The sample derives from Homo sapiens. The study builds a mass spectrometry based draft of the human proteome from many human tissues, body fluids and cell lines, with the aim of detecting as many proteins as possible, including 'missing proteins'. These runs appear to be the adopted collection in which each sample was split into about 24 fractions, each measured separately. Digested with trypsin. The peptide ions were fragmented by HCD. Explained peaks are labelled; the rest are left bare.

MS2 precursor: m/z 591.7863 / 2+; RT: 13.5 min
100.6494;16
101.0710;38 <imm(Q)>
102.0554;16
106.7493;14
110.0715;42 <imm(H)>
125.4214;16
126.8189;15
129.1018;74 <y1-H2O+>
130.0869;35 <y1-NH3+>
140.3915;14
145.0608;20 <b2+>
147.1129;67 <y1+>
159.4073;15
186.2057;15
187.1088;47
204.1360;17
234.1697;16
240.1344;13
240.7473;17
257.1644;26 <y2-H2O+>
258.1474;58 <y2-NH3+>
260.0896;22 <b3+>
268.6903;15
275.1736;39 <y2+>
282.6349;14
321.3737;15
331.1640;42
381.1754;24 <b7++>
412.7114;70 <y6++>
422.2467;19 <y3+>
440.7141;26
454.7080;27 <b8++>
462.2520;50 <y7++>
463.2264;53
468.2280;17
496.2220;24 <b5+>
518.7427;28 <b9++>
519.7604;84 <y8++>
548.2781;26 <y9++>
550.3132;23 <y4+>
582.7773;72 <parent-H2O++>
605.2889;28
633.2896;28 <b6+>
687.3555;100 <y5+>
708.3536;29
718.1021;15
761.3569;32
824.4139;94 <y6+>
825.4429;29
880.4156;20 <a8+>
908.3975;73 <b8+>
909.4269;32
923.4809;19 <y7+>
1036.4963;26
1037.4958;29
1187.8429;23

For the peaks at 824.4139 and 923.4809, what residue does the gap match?
The residue mass of valine (V) is 99.0684, which matches the gap of 99.0670.

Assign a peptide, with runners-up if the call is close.
- SGN(+0.98)VHHQFQK (prob. 99%)

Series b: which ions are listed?
b2, b3, b5, b6, b7, b8 and b9.

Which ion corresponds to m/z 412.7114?
m/z 412.7114 = y6++; the last 6 residues (HHQFQK), charge 2+.

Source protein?
Serpin B3 (SERPINB3, P29508), residues 78 to 87 (not unique: other genes encoding it, 1).